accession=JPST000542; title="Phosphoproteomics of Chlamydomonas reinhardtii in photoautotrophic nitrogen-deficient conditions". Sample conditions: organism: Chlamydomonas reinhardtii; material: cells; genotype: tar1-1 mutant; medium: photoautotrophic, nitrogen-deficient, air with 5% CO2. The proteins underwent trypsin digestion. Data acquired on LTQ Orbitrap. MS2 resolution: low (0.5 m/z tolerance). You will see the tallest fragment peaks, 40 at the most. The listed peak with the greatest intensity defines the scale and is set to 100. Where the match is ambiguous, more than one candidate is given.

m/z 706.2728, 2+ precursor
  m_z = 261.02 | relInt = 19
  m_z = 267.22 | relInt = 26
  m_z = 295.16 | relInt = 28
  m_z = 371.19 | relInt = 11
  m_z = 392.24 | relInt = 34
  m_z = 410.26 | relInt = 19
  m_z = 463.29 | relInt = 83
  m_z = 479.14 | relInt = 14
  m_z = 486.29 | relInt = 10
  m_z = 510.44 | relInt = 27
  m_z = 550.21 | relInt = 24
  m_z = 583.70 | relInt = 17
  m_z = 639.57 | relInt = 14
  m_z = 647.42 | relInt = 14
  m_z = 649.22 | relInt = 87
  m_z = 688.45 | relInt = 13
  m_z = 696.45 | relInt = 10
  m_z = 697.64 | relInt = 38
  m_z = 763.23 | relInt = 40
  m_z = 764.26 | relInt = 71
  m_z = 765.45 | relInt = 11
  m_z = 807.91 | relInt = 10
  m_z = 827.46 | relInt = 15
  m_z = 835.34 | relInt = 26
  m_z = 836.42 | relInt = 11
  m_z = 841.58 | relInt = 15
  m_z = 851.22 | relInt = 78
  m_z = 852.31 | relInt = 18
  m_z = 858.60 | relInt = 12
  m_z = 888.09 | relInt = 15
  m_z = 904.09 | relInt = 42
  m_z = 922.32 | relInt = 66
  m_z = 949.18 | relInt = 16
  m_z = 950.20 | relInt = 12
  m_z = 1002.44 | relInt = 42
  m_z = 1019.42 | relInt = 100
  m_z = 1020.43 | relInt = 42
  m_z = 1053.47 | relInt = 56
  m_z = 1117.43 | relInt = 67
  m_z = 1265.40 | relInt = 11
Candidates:
- FFDS[+79.9663]ADWAMNK (confidence 99%)
Modifications: phosphorylation on S4; Error: -0.4 ppm; Intensity explained: 82%; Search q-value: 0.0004
Fragment annotation:
  m_z = 261.02 | relInt = 19 | label = y2
  m_z = 267.22 | relInt = 26 | label = a2
  m_z = 295.16 | relInt = 28 | label = b2
  m_z = 371.19 | relInt = 11 | label = unknown
  m_z = 392.24 | relInt = 34 | label = y3
  m_z = 410.26 | relInt = 19 | label = b3
  m_z = 463.29 | relInt = 83 | label = y4
  m_z = 479.14 | relInt = 14 | label = b4-H3PO4
  m_z = 486.29 | relInt = 10 | label = unknown
  m_z = 510.44 | relInt = 27 | label = y9-H3PO4 2+
  m_z = 550.21 | relInt = 24 | label = b5-H3PO4
  m_z = 583.70 | relInt = 17 | label = y10-H3PO4 2+
  m_z = 639.57 | relInt = 14 | label = unknown
  m_z = 647.42 | relInt = 14 | label = unknown
  m_z = 649.22 | relInt = 87 | label = y5
  m_z = 688.45 | relInt = 13 | label = unknown
  m_z = 696.45 | relInt = 10 | label = unknown
  m_z = 697.64 | relInt = 38 | label = precursor-H2O 2+
  m_z = 763.23 | relInt = 40 | label = b6
  m_z = 764.26 | relInt = 71 | label = y6
  m_z = 765.45 | relInt = 11 | label = y6 iso1
  m_z = 807.91 | relInt = 10 | label = unknown
  m_z = 827.46 | relInt = 15 | label = unknown
  m_z = 835.34 | relInt = 26 | label = y7
  m_z = 836.42 | relInt = 11 | label = y7 iso1
  m_z = 841.58 | relInt = 15 | label = unknown
  m_z = 851.22 | relInt = 78 | label = b7-H3PO4
  m_z = 852.31 | relInt = 18 | label = b7-H3PO4 iso1
  m_z = 858.60 | relInt = 12 | label = unknown
  m_z = 888.09 | relInt = 15 | label = unknown
  m_z = 904.09 | relInt = 42 | label = unknown
  m_z = 922.32 | relInt = 66 | label = b8-H3PO4
  m_z = 949.18 | relInt = 16 | label = b7
  m_z = 950.20 | relInt = 12 | label = b7 iso1
  m_z = 1002.44 | relInt = 42 | label = y8
  m_z = 1019.42 | relInt = 100 | label = y9-H3PO4
  m_z = 1020.43 | relInt = 42 | label = unknown
  m_z = 1053.47 | relInt = 56 | label = b9-H3PO4
  m_z = 1117.43 | relInt = 67 | label = y9
  m_z = 1265.40 | relInt = 11 | label = b10